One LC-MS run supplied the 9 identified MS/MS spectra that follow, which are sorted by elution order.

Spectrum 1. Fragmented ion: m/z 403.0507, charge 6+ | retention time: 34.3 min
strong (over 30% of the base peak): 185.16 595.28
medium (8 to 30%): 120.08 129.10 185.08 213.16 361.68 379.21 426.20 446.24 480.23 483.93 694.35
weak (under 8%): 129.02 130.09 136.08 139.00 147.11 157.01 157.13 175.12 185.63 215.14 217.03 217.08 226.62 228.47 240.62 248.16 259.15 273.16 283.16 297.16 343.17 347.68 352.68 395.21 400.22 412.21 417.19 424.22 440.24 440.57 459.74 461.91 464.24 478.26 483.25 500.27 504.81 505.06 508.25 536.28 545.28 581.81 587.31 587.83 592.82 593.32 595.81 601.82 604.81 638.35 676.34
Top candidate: RADHLEELLEQHRRPTPSTK, probability 90%
Elemental formula: C102H169N35O33
Mass error: -0.7 ppm
Share of listed intensity explained: 28%
Bonds covered: 9 of 19
Fragment annotation:
129.10 y1-H2O
130.09 y1-NH3
147.11 y1
240.62 b4^2
248.16 y2
297.16 b5^2
343.17 b3
352.68 b6-H2O^2
361.68 b6^2
426.20 b7^2
446.24 y11^3
480.23 b4
483.93 y12^3
508.25 internal LEQH
593.32 b5

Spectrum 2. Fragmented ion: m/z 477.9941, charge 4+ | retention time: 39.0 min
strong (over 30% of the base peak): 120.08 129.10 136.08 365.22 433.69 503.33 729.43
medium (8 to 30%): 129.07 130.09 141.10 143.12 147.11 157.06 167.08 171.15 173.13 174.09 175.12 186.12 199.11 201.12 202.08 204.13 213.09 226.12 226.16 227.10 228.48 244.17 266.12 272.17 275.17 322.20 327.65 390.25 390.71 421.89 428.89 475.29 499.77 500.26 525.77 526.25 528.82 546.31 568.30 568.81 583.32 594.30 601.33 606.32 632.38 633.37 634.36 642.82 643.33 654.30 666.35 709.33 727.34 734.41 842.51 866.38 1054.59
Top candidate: NSPQYHQPDLPEISRK, probability 99%
Elemental formula: C83H129N25O27
Mass error: -0.9 ppm
Share of listed intensity explained: 40%
Bonds covered: 8 of 15
Fragment annotation:
129.10 y1-H2O
130.09 y1-NH3
136.08 imm. Y
147.11 y1
174.09 a2
202.08 b2
365.22 y6^2
390.25 y3
503.33 y4
583.32 y10-NH3^2
632.38 y5
654.30 internal PQYHQ
729.43 y6
842.51 y7
1054.59 y9

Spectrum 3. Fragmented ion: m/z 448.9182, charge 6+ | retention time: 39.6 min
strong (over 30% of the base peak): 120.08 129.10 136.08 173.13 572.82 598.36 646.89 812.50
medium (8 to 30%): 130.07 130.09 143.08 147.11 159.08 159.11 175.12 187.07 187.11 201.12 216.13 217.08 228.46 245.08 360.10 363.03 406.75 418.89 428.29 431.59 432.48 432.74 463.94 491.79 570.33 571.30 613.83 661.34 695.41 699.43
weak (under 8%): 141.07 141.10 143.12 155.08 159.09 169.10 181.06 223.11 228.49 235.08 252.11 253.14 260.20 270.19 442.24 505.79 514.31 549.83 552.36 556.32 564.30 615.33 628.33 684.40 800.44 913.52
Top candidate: AADEDVFRKPGLPPPASKPLRPTTK, probability 90%
Elemental formula: C121H198N34O35
Mass error: -3.8 ppm
Share of listed intensity explained: 43%
Bonds covered: 8 of 24
Fragment annotation:
120.08 imm. F
129.10 y1-H2O
130.09 y1-NH3
143.08 b2
147.11 y1
360.10 internal DED
406.75 y7^2
431.59 y12^3
463.94 y13^3
514.31 y9^2
549.83 y10^2
598.36 y11^2
646.89 y12^2
695.41 y13^2
812.50 y7

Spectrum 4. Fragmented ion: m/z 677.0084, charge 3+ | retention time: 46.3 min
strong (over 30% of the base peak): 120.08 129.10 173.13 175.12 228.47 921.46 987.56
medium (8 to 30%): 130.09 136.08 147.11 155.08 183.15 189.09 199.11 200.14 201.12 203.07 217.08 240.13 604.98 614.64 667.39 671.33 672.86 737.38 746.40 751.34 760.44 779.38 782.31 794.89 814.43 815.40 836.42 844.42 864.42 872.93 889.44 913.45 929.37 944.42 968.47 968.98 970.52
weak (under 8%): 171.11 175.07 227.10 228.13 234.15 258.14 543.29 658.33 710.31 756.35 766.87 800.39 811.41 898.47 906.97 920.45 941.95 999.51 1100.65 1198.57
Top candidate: SEGQHENFLNISRLQEK, probability 90%
Elemental formula: C86H137N27O30
Mass error: +0.4 ppm
Share of listed intensity explained: 39%
Bonds covered: 7 of 16
Fragment annotation:
120.08 imm. F
129.10 y1-H2O
130.09 y1-NH3
147.11 y1
189.09 a2
217.08 b2
258.14 y2-H2O
604.98 y15^3
671.33 precursor-NH3^3
672.86 y11-NH3^2
737.38 y12-NH3^2
760.44 y6
782.31 b7
814.43 y13^2
898.47 y15-NH3^2
906.97 y15^2
929.37 b8
941.95 b16^2
970.52 y8-NH3
987.56 y8
1100.65 y9

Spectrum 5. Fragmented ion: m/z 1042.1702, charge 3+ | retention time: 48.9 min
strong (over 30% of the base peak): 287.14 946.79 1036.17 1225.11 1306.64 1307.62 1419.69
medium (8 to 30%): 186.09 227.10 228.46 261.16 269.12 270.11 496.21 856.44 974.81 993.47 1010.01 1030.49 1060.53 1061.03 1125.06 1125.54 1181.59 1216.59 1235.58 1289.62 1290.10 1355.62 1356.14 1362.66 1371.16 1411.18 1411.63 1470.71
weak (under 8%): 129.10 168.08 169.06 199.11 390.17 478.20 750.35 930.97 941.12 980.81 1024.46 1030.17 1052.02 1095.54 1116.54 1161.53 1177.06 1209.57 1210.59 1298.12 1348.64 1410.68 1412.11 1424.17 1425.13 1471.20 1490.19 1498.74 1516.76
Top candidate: QGTPEYSLETSAGREAVLSNQRPGYGDNK, probability 99%
Elemental formula: C131H206N40O49
Mass error: +1.0 ppm
Share of listed intensity explained: 69%
Bonds covered: 15 of 28
Fragment annotation:
129.10 y1-H2O
168.08 b2-H2O
169.06 b2-NH3
186.09 b2
199.11 internal TP
227.10 internal PE
261.16 y2
269.12 b3-H2O
270.11 b3-NH3
287.14 b3
390.17 internal PEY
496.21 b5-NH3
750.35 y7
930.97 y17^2
946.79 y26^3
1010.01 y19^2
1036.17 precursor-H2O^3
1052.02 y20-NH3^2
1060.53 y20^2
1061.03 y20^2 M+1
1116.54 y21-NH3^2
1125.06 y21^2
1181.59 y22^2
1216.59 y23-NH3^2
1225.11 y23^2
1235.58 y11
1298.12 y24-NH3^2
1306.64 y24^2
1348.64 y12
1362.66 y25-NH3^2
1371.16 y25^2
1410.68 y26-H2O^2
1411.18 y26-NH3^2
1419.69 y26^2
1424.17 b27-NH3^2
1490.19 y28-NH3^2
1498.74 y28^2

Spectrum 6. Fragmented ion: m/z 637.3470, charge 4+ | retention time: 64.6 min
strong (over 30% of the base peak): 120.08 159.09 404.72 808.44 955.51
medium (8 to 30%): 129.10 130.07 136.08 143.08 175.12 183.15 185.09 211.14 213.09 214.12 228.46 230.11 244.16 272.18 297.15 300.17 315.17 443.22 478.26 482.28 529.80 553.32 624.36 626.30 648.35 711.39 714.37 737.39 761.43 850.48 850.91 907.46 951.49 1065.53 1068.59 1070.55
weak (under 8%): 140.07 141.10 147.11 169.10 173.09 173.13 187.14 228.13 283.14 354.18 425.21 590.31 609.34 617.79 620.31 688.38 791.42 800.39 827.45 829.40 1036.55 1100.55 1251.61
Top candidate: AAATQPAKSPGAQLWLFPSAAGLHR, probability 99%
Elemental formula: C116H180N34O31
Mass error: +1.4 ppm
Share of listed intensity explained: 59%
Bonds covered: 13 of 24
Fragment annotation:
120.08 imm. F
141.10 internal PA-CO
143.08 b2
159.09 imm. W
169.10 internal PA
173.09 internal AT
175.12 y1
185.09 internal SP
214.12 b3
230.11 internal TQ
272.18 internal LW-CO
297.15 b4-H2O
300.17 internal LW
315.17 b4
354.18 internal PGAQ
404.72 y8^2
443.22 b5
478.26 y9^2
482.28 y4
553.32 y5
590.31 b13^2
624.36 y6
711.39 y7
791.42 b24^3
808.44 y8
955.51 y9
1068.59 y10

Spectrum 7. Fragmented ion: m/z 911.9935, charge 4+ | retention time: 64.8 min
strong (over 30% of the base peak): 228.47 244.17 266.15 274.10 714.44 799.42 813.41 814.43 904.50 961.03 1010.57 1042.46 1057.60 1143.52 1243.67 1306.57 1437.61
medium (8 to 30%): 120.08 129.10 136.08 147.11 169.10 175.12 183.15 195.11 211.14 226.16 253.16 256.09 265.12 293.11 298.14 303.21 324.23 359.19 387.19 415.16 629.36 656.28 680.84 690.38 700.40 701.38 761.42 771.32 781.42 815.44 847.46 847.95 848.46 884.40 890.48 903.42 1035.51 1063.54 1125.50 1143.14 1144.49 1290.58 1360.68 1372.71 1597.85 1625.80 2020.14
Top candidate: IRPPHLPPTSASSQQPLLVPPAPAESSQAVM(+15.99)SLPK, probability 90%
Elemental formula: C162H266N44O49S
Mass error: +1.5 ppm
Share of listed intensity explained: 47%
Bonds covered: 13 of 34
Fragment annotation:
129.10 y1-H2O
147.11 y1
175.12 b3-H2O^2
226.16 y2-H2O
244.17 y2
253.16 b2-NH3
266.15 internal PPA
298.14 internal PAE
324.23 internal PLL
680.84 y13^2
690.38 y6
714.44 b6
761.42 y7
781.42 y16-CH4SO^2
799.42 b15^2
813.41 y16^2
847.95 b16^2
890.48 b26^3
904.50 b17^2
961.03 b18^2
1010.57 b19^2
1063.54 y10
1143.14 b22^2
1360.68 y13
1597.85 b15
1625.80 y16
2020.14 b19

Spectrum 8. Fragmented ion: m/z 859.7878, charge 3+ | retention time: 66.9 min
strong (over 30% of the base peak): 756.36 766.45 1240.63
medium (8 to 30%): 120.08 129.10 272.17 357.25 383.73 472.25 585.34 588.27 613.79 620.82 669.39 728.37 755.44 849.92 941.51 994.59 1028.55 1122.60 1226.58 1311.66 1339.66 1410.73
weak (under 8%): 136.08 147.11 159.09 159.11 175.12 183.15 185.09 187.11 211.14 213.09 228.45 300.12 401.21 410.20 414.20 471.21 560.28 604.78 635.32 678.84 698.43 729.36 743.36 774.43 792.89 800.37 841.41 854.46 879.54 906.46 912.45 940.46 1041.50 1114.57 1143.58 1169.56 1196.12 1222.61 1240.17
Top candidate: VSFGGHLRPELFDENLPPNTPLK, probability 90%
Elemental formula: C118H181N31O34
Mass error: +1.1 ppm
Share of listed intensity explained: 28%
Bonds covered: 9 of 22
Fragment annotation:
120.08 imm. F
129.10 y1-H2O
147.11 y1
159.11 a2
187.11 b2
357.25 y3
383.73 y7^2
410.20 internal PPNT
669.39 y6
728.37 b13^2
766.45 y7
792.89 b14^2
841.41 b15-NH3^2
849.92 b15^2
854.46 b8
879.54 y8
906.46 b16^2
1196.12 y21^2
Probable second peptide in the scan: RESNTPAPSTQGLPDSWGIIAEPR, charge 3, m/z 860.43; its peaks: y1 175.12, y2 272.17, y3 401.21, y4 472.25, b5 588.27, y7 755.44, b7 756.36, y8 941.51, y9 1028.55, b10 1041.50, y10 1143.58, b11 1169.56, b12 1226.58, y11 1240.63, b13 1339.66, y13 1410.73

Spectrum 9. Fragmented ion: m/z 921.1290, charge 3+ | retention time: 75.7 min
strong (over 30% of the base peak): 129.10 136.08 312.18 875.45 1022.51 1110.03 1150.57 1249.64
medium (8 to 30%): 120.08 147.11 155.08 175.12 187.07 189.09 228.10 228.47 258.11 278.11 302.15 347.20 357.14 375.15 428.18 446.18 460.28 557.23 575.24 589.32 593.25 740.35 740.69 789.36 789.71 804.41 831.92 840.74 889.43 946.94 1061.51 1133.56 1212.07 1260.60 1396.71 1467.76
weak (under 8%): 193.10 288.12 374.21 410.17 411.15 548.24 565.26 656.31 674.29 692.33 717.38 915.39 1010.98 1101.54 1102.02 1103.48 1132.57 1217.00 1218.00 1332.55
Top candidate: KLPGFPTQDDEVMMLTERVAEAQR, probability 90%
Elemental formula: C118H193N33O39S2
Mass error: +2.8 ppm
Share of listed intensity explained: 25%
Bonds covered: 10 of 23
Fragment annotation:
120.08 imm. F
175.12 y1
302.15 internal PGF
312.18 b6-NH3^2
374.21 y3
831.92 y14^2
889.43 y15^2
946.94 y16^2
1010.98 y17^2
1061.51 y18^2
1110.03 y19^2
1212.07 y21^2
1260.60 y22^2
Probable second peptide in the scan: STGEAFVQFASQEIAEK, charge 2, m/z 921.45; its peaks: y1 147.11, b2 189.09, y3 347.20, b4 375.15, y4 460.28, y5 589.32, b7 692.33, y6 717.38, y7 804.41, y8 875.45, y9 1022.51, y10 1150.57, y11 1249.64, y12 1396.71, y13 1467.76

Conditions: Organism(s): Homo sapiens. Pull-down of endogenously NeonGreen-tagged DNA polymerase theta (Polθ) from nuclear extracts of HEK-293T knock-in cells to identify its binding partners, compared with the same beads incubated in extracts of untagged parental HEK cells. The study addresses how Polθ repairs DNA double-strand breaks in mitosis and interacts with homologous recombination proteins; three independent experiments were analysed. Experimental condition: strain: HEK-293T; material: nuclear extract; extract: mNeonGreen-Trap immunoprecipitation. Digested with trypsin. MS/MS on Orbitrap Exploris 480, fragmentation by HCD.